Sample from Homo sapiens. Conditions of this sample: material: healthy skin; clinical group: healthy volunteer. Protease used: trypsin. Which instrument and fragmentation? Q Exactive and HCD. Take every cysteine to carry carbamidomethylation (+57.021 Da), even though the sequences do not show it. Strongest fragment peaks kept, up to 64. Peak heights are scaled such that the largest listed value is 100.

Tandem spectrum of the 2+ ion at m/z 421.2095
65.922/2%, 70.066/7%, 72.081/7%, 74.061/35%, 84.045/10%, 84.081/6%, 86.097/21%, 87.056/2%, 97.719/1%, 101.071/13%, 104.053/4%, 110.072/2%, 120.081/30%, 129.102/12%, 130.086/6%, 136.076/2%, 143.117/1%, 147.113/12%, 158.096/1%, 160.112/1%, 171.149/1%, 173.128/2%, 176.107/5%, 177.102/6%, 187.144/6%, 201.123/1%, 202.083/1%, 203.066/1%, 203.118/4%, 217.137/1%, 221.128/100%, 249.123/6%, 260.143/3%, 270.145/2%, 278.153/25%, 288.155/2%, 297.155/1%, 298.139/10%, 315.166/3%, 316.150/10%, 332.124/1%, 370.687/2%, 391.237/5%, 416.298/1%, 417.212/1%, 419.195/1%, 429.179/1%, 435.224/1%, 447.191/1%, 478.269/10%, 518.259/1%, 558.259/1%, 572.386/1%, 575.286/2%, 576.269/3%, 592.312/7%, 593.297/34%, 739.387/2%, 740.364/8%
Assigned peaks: y1 +K at 147.113, y4 +PFS at 478.269, y5 +D at 593.297, y5++ at 297.155, y6 +F at 740.364, y6++ at 370.687, b2 +TF at 249.123, y1-H2O at 129.102, y1-NH3 at 130.086, y5-H2O at 575.286, y5-NH3 at 576.269, a1 at 74.061, a2 at 221.128, DPFS internal at 447.191, imm P at 70.066, imm K-NH3 at 84.081, imm F at 120.081
Best hit: TFDPFSK
Match confidence: 90%
PTMs: none
Molecular formula: C40H56N8O12
Intensity explained: 61%
Bonds covered: 4 of 6
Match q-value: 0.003
Organism: Homo sapiens
Precursor neutral mass: 840.404 Da
Residues whose order the peaks leave open: P4-S6